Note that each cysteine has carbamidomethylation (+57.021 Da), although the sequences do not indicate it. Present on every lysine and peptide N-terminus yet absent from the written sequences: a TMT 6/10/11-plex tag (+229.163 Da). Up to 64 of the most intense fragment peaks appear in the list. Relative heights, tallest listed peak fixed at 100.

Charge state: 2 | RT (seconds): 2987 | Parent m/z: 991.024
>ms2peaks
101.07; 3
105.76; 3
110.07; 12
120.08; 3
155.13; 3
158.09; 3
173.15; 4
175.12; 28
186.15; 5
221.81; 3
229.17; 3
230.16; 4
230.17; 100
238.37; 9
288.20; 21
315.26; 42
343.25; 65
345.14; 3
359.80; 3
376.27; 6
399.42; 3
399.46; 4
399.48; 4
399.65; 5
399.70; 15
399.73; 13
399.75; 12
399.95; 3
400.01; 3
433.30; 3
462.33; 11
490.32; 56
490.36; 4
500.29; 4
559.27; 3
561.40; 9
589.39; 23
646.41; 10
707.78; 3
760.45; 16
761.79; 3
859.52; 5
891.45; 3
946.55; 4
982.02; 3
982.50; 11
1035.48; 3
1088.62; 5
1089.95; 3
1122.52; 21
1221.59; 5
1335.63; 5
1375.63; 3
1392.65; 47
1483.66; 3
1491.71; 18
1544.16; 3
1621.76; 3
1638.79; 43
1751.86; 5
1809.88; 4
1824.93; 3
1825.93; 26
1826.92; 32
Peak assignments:
mz,ion
175.12,y1 +R
288.20,y2 +L
1035.48,y9
1122.52,y10 +S
1221.59,y11 +V
1335.63,y12 +N
1392.65,y13 +G
1491.71,y14 +V
1638.79,y15 +F
343.25,b1 +I
490.32,b2 +F
589.39,b3 +V
646.41,b4 +G
760.45,b5 +N
859.52,b6 +V
946.55,b7 +S
1088.62,b9 +AA
158.09,y1-NH3
1375.63,y13-NH3
1621.76,y15-NH3
315.26,a1
462.33,a2
561.40,a3
982.02,parent-H2O²⁺
982.50,parent-NH3²⁺
345.14,SQE internal
101.07,immonium Q
120.08,immonium F
230.17,tag ion
Leading candidate: IFVGNVSAACTSQELR
Conf.: almost certain
Alternatives: n/a
Theoretical neutral mass: 1980.0302 Da; Bonds covered: 10 of 15; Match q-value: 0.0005; Species: Rattus norvegicus; Precursor neutral mass: 1980.033 Da

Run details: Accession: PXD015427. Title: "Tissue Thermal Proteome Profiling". Sample organism: Rattus norvegicus. Proteolytic enzyme: trypsin. Tandem mass spectra were obtained on Q Exactive by means of HCD fragmentation.